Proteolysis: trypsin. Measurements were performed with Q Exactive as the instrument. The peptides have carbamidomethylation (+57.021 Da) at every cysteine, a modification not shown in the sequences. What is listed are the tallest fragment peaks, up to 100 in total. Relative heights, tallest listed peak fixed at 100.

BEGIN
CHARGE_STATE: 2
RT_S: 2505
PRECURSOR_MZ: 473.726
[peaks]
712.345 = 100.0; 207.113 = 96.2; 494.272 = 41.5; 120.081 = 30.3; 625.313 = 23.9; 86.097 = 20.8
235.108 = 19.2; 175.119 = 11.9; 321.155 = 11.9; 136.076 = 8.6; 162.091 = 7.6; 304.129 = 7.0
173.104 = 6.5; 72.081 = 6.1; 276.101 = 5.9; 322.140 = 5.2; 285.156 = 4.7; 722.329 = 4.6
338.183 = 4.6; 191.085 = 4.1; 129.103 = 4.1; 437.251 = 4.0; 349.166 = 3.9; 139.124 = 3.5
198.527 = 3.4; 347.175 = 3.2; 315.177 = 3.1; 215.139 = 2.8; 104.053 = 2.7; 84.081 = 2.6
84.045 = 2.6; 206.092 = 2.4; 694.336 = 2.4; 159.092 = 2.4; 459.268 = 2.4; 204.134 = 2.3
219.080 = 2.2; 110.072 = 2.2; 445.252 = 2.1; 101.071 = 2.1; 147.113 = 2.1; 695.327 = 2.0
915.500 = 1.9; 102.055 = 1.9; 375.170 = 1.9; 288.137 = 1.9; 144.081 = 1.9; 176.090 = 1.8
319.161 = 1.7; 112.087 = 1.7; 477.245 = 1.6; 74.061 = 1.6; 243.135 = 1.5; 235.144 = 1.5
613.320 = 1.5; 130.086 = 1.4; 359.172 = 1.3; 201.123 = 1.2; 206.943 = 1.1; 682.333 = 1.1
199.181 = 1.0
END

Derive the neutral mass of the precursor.
The expression (m/z − 1.00728) × 2 evaluates to 945.437 Da.

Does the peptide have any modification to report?
No reportable modification.

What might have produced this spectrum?
SFSMGVYR - 99%

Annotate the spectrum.
712.345 is y(6), 207.113 is a(2), 494.272 is y(4), 120.081 is Imm-F, 625.313 is y(5), 235.108 is b(2), 175.119 is y(1), 321.155 is y(2)-NH3, 136.076 is Imm-Y, 304.129 is b(3)-H2O, 72.081 is Imm-V, 276.101 is internal SMG, 322.140 is b(3), 338.183 is y(2), 191.085 is internal SM-CO, 437.251 is y(3), 104.053 is Imm-M, 694.336 is y(6)-H2O, 219.080 is internal SM, 375.170 is internal SMGV, 288.137 is internal MGV, 112.087 is Imm-R-NH3, 477.245 is y(4)-NH3

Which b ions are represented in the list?
b2 and b3.

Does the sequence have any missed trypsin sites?
No.